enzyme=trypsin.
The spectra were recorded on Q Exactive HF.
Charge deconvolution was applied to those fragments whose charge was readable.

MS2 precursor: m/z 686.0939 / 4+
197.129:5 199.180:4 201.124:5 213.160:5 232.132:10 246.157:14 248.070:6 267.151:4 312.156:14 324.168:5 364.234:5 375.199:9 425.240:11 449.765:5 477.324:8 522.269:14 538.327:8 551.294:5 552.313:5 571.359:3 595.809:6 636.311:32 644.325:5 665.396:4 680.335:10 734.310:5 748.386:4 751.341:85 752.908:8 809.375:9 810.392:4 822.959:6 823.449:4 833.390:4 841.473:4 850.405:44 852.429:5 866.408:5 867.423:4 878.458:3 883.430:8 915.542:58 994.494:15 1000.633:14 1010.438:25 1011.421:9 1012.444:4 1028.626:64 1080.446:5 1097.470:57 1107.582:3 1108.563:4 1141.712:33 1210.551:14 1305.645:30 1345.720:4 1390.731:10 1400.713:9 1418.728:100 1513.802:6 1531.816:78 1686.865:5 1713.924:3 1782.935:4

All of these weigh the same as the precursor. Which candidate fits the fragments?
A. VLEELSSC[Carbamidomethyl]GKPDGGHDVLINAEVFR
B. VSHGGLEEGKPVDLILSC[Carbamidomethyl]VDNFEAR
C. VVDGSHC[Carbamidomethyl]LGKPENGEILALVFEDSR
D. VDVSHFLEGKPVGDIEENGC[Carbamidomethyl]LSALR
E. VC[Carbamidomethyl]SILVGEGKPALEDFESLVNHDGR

Chosen: B (VSHGGLEEGKPVDLILSC[Carbamidomethyl]VDNFEAR). b and y ions matched to peaks: 1 for A, 21 for B, 0 for C, 0 for D and 0 for E.

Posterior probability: 99%
Fragment matches: b14 at 1418.728, y6 at 751.341, b15 at 1531.816, y9 at 1097.470, y7 at 850.405, y5 at 636.311, b13 at 1305.645, y8 at 1010.438, b10 at 994.494, y4 at 522.269, y2 at 246.157, internal-PVD at 312.156, y10 at 1210.551, internal-PVDL at 425.240, b7 at 680.335, a14 at 1390.731, b14-H2O at 1400.713, y3 at 375.199, b8 at 809.375, internal-PVDLI at 538.327, b12^2 at 595.809, b15-H2O at 1513.802, internal-SC[Carbamidomethyl] at 248.070, b16^2 at 822.959, y6-NH3 at 734.310, b3 at 324.168, b6 at 551.294, b9 at 866.408, y9-NH3 at 1080.446, y23^3 at 852.429, b13-H2O^2 at 644.325, internal-LS at 201.124, internal-PV at 197.129, y7-NH3 at 833.390, b17-H2O at 1713.924